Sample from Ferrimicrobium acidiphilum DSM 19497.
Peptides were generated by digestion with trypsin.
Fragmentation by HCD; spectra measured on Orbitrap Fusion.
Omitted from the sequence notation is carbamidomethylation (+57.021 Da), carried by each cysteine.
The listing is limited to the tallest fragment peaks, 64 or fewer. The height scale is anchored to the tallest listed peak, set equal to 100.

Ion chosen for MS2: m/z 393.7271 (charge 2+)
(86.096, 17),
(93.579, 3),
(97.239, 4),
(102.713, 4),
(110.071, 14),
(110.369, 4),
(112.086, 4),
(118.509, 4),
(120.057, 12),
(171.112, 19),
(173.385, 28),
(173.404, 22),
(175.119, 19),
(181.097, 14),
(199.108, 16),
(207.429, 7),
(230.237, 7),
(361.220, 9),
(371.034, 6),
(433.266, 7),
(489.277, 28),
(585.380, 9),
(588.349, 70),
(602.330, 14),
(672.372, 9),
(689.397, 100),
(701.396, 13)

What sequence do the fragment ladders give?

Precursor: m/z 393.7271; charge: 2+; neutral mass: 785.440 Da.

y ladder (C-terminus first), start = water + proton (19.018):
y1 175.119: +156.101 = R
y3 361.220: +186.101 = possibly S + V (order not shown)
y4 489.277: +128.057 = Q
y5 588.349: +99.072 = V
y6 689.397: +101.048 = T
The last y ion falls 97.05 short of MH+, which corresponds to P

From these steps alone: PTVQ{186.101}R.

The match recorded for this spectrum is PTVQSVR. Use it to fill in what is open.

186.101 Da is SV, whose residues add up to 186.100.
Its calculated mass is 785.440 Da, and the precursor gives 785.440.

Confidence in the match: confident, 99%
Fragment ions: 112.086 Imm-R-NH3; 171.112 a(2)+; 175.119 y(1)+; 181.097 b(2)-H2O+; 199.108 b(2)+; 361.220 y(3)+; 489.277 y(4)+; 588.349 y(5)+; 672.372 y(6)-NH3+; 689.397 y(6)+